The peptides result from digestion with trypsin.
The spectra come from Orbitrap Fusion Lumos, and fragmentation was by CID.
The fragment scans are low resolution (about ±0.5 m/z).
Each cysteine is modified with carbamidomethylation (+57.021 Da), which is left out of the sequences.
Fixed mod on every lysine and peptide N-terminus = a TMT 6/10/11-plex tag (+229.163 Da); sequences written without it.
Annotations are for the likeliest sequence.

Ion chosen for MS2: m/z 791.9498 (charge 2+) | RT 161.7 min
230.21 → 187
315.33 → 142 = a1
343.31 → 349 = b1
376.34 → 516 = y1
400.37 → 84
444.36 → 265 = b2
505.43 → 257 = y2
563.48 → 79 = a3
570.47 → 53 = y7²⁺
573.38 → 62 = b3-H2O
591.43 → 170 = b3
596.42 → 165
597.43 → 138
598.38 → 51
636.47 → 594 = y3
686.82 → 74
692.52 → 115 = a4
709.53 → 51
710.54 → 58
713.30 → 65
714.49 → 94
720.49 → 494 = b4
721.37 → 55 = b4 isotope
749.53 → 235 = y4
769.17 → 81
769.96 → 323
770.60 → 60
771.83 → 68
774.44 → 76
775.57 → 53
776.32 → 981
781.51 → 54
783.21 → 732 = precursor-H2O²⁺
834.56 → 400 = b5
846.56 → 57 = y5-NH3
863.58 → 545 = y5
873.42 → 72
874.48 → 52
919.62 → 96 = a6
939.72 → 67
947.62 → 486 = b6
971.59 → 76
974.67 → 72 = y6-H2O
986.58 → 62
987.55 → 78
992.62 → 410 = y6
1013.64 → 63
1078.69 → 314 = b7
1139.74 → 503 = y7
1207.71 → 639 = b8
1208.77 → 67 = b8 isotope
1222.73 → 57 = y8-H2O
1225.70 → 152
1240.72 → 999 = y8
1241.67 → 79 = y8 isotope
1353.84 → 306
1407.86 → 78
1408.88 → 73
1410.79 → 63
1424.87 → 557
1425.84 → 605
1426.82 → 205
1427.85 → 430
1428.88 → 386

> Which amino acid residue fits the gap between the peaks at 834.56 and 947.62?
The observed gap, 113.06, agrees with the residue mass of leucine or isoleucine (L/I), 113.08.

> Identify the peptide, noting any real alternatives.
- LTFENIMEK: confident

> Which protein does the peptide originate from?
Nesprin-2 (SYNE2, Q8WXH0), residues 3633 to 3641.